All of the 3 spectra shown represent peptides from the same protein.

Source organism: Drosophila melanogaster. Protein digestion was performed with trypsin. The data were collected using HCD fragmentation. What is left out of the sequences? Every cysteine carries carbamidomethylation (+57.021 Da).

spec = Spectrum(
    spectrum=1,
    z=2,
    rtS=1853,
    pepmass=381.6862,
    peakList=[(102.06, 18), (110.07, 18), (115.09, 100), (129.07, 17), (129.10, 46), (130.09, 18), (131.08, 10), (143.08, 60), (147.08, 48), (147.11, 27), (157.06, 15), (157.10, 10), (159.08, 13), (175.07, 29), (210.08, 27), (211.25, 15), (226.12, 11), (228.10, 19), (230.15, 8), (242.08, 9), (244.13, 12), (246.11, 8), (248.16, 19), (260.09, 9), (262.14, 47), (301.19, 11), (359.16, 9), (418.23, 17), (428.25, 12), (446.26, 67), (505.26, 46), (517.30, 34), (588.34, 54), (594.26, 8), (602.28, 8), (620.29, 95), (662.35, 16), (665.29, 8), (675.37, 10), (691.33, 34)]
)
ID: AADSGVDK, 99%
Peak identities:
ion	m/z
y1+	147.11
y2+	262.14
y4+	418.23
y5+	505.26
y6+	620.29
y7+	691.33
b2+	143.08
y1-H2O+	129.10
y1-NH3+	130.09
y2-H2O+	244.13
y6-H2O+	602.28
a2+	115.09
internal-GV	157.10
internal-DSG-H2O	242.08
internal-DSG	260.09
internal-DSGV	359.16

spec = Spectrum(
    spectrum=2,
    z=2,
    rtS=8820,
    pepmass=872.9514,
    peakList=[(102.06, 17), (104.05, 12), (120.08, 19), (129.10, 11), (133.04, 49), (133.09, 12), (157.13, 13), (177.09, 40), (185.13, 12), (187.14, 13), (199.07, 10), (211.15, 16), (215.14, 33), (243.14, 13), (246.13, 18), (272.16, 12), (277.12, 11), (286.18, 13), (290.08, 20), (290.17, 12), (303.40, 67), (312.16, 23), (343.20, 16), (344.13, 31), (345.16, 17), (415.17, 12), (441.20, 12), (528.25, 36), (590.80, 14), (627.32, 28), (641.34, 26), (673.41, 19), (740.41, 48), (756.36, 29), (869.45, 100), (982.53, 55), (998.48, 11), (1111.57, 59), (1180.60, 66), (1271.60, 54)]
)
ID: LPMDALVEIECIALTG, 99%
Peak identities:
ion	m/z
y2+	177.09
y3+	290.17
b2+	211.15
b5+	528.25
b6+	641.34
b7+	740.41
b8+	869.45
b9+	982.53
b10+	1111.57
b11+	1271.60
y3-H2O+	272.16
y4-H2O+	343.20
internal-AL-CO	157.13
internal-AL	185.13
internal-LT-CO	187.14
internal-LT	215.14
internal-EI	243.14
internal-ALT	286.18
internal-EC	290.08
internal-PMD	344.13
internal-CIA	345.16
internal-PMDA	415.17
internal-PMDALV	627.32
imm(E)	102.06
imm(M)	104.05
imm(C(cam))	133.04

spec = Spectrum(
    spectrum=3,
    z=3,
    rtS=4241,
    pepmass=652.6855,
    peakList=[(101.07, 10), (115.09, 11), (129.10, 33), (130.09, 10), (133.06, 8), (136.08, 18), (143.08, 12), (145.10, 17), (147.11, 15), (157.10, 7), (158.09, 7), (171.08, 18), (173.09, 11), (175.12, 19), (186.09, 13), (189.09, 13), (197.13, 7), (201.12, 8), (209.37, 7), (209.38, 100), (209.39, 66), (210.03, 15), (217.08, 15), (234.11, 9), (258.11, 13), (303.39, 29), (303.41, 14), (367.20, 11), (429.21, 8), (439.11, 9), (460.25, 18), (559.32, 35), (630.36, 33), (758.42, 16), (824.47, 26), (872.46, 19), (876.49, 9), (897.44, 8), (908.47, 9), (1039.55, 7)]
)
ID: TANAAKPVAPYNQAVVADR, 99%
Peak identities:
ion	m/z
y1+	175.12
y4+	460.25
y5+	559.32
y6+	630.36
y7+	758.42
y8+	872.46
b2+	173.09
b5+	429.21
b9+	824.47
y1-NH3+	158.09
a2+	145.10
imm(Q)	101.07
imm(Y)	136.08

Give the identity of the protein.
RutC family protein UK114 (UK114, Q9V3W0).

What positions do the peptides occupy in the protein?
TANAAKPVAPYNQAVVADR (11-29), AADSGVDK (68-75), LPMDALVEIECIALTG (115-130).

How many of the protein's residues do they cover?
Residues covered: 43; residues in the protein: 138; coverage: 31%.